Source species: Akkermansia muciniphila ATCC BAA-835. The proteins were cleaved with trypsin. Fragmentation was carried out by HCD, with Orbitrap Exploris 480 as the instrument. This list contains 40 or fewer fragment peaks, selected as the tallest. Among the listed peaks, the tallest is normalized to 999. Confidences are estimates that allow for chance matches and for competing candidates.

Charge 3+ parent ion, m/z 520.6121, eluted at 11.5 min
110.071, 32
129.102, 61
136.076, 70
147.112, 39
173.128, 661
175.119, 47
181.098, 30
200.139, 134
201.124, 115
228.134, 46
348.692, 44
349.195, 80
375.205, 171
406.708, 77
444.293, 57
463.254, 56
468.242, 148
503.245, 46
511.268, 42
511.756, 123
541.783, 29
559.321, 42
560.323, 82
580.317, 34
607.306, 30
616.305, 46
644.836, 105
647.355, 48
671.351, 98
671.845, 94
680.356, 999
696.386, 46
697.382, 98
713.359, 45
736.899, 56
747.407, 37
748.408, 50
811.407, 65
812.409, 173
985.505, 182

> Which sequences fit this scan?
SLAERVQESGKPMK (prob. 0.99)

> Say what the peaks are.
- y1-H2O, 129.102
- y1, 147.112
- a2, 173.128
- int(VQ-CO), 200.139
- b2, 201.124
- int(VQ), 228.134
- y3, 375.205
- y5, 560.323
- y10²⁺, 580.317
- y11²⁺, 644.836
- y6, 647.355
- y12-H2O²⁺, 671.351
- y12-NH3²⁺, 671.845
- y12²⁺, 680.356
- y13²⁺, 736.899
- y9-H2O, 985.505

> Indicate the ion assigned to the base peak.
m/z 680.356, ion y12²⁺, the last 12 residues (AERVQESGKPMK), charge 2+.